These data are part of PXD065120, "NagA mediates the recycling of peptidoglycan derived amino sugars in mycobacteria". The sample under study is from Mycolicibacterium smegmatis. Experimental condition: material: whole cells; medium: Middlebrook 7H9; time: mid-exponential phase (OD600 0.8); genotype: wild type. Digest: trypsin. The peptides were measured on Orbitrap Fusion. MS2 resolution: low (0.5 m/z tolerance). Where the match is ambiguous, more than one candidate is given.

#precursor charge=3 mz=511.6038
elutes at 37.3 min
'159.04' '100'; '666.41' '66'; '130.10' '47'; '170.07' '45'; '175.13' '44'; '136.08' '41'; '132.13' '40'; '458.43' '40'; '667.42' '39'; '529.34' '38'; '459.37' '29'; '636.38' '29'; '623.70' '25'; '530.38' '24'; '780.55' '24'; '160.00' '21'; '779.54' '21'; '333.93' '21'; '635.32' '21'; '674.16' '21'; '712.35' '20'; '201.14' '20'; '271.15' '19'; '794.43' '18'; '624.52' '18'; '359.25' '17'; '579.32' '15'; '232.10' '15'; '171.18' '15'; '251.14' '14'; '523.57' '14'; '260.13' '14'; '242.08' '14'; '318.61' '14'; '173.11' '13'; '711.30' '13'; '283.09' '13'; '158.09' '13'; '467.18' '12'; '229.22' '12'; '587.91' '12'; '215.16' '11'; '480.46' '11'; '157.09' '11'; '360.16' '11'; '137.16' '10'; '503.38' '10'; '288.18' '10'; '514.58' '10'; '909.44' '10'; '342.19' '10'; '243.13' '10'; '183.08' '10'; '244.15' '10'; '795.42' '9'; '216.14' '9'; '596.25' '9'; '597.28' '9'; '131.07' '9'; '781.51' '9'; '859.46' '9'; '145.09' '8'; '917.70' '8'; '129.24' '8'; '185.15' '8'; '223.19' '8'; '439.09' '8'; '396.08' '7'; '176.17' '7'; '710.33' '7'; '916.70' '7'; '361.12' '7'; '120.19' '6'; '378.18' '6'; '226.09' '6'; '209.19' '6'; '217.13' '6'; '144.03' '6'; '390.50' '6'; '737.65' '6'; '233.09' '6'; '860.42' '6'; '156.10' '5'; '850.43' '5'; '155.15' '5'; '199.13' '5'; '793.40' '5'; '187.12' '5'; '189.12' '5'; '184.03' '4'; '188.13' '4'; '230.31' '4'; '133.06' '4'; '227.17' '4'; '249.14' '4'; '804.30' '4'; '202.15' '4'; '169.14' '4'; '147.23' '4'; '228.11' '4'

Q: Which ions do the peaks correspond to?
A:
175.13 → y1
359.25 → y3
458.43 → y4
529.34 → y5
666.41 → y6
333.93 → y6^2+
779.54 → y7
390.50 → y7^2+
916.70 → y8
523.57 → y9^2+
674.16 → y12^2+
157.09 → y1-H2O
158.09 → y1-NH3
260.13 → a2
271.15 → y2-NH3 or b2-NH3
288.18 → y2 or b2
342.19 → y3-NH3 or b3-NH3
587.91 → b10^2+ or y10^2+
159.04 → W immonium

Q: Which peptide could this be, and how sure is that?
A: WTAEEHLHAVALR
Conf.: near certain

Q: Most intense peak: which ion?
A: The peak at m/z 159.04 is W immonium: the immonium ion of tryptophan.

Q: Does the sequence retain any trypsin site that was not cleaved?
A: Zero.